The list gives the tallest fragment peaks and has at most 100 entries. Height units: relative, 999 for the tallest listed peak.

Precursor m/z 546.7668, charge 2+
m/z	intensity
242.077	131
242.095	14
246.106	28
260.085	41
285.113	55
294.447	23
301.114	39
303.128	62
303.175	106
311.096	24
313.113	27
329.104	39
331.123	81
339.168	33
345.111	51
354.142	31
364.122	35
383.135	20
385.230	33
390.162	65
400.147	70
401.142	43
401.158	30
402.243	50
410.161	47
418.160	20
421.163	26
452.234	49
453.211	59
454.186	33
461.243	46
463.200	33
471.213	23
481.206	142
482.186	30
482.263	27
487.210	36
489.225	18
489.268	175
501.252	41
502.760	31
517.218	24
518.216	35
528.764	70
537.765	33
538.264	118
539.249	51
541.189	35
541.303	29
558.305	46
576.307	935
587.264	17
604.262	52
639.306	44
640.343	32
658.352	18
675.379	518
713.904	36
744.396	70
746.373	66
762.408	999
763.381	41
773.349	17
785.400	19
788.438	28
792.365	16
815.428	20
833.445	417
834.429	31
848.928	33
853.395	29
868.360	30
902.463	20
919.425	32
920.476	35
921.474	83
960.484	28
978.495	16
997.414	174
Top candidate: N[Deamidated]GSASVSSVQR
Conf.: 0.98
Modifications: deamidation on N1; Monoisotopic mass: 1091.5207 Da; Mass error: -1.5 ppm; Matched intensity: 66%; Cleavages seen: 8 of 10; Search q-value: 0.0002
Peaks accounted for: 242.077 [b3-H2O], 246.106 [int SAS], 260.085 [b3], 303.128 [a4], 303.175 [y2], 313.113 [b4-H2O], 331.123 [b4], 390.162 [a5], 400.147 [b5-H2O], 402.243 [y3], 418.160 [b5], 452.234 [y9-NH3²⁺], 489.225 [a6], 489.268 [y4], 517.218 [b6], 537.765 [precursor-H2O²⁺], 558.305 [y5-H2O], 576.307 [y5], 604.262 [b7], 658.352 [y6-NH3], 675.379 [y6], 744.396 [y7-H2O], 762.408 [y7], 815.428 [y8-H2O], 833.445 [y8], 902.463 [y9-H2O], 920.476 [y9], 960.484 [y10-NH3]

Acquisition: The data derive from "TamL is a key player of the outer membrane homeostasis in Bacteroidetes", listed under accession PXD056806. Sample source (organism): Flavobacterium johnsoniae. Recorded for this sample: medium: CYE medium. The digesting enzyme was trypsin. The experiment used timsTOF Pro as its mass spectrometer.